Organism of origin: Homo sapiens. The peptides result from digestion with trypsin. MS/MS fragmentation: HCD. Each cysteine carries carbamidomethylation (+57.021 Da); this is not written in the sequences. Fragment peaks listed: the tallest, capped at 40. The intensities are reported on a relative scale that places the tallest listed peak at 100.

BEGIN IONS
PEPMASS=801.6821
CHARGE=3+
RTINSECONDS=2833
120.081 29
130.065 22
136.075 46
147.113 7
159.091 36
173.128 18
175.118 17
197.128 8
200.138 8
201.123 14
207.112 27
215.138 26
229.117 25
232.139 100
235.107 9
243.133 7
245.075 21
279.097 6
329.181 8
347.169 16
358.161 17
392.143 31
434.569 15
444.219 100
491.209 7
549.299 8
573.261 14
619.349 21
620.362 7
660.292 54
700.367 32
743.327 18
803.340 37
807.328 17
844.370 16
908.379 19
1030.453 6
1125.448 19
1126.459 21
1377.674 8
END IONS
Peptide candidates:
  IDEFVQLADYDWTM[Oxidation]SEPDGR | secure
Chemical formula: C105H151N25O38S | Matched intensity: 65% | Source protein: Exocyst complex component 6 (EXOC6, Q8TAG9) | Measured neutral mass: 2402.024 Da | Order not shown by the fragments: I1-D2, F4-W12
Fragment assignments: 120.081 -> imm F, 136.075 -> imm Y, 159.091 -> imm W, 175.118 -> y(1)+, 201.123 -> a(2)+, 229.117 -> b(2)+, 232.139 -> y(2)+, 245.075 -> internal DE, 279.097 -> internal DY, 347.169 -> y(3)+, 358.161 -> b(3)+, 392.143 -> internal DEF, 444.219 -> y(4)+, 491.209 -> internal DEFV, 573.261 -> y(5)+, 660.292 -> y(6)+, 743.327 -> y(7)-CH4SO+, 807.328 -> y(7)+, 908.379 -> y(8)+, 1030.453 -> y(9)-CH4SO+